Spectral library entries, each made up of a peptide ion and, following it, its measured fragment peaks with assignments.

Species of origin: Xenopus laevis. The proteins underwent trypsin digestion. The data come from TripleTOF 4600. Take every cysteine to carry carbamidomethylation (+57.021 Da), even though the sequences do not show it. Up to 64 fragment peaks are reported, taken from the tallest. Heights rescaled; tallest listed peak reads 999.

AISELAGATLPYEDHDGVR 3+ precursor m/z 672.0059
1087.4969,999
1087.4851,319 = y9
583.2979,196 = y5
1829.8905,173 = y17
1200.5786,165 = y10
1429.6838,165 = y13
331.2082,157 = y3
1500.7251,155 = y14
401.2055,109 = b4
383.1924,105 = b4-H2O
1301.6241,99 = y11
217.0789,93
1343.7572,89
990.4380,87 = y8
330.1665,86 = internal ISE
698.3350,80 = y6
827.3695,80 = y7
1429.6970,71
212.1024,61 = internal GAT-H2O
1613.8163,59 = y15
230.1132,57 = internal GAT
1070.4921,56
1301.6317,54
325.1895,52
414.2330,52
990.4413,50
283.1386,48
254.1492,46 = b3-H2O
312.1563,46 = internal ISE-H2O
396.2251,46
757.2828,44 = internal PYEDHD
472.2416,43
514.2872,42 = b5
529.2682,42
454.2285,41
272.1639,36 = b3
1811.8796,36 = y17-H2O
1341.7358,35
1372.6805,34
1743.8635,33
469.2658,33
816.3509,33
398.2113,32
297.1830,32
373.2120,32 = a4
496.2478,31
341.1614,30
1372.6484,30 = y12
256.1370,30
397.2030,30
301.1533,30 = internal AGAT
368.2261,30
370.2244,30
706.3335,30 = y13-H2O²⁺
253.1510,29
525.2746,28
585.3173,28 = b6
443.2267,28
1482.7346,27 = y14-H2O
614.2640,27
1069.5120,27
593.3028,27
814.3588,27
642.3481,27 = b7
Estimated confidence: 99%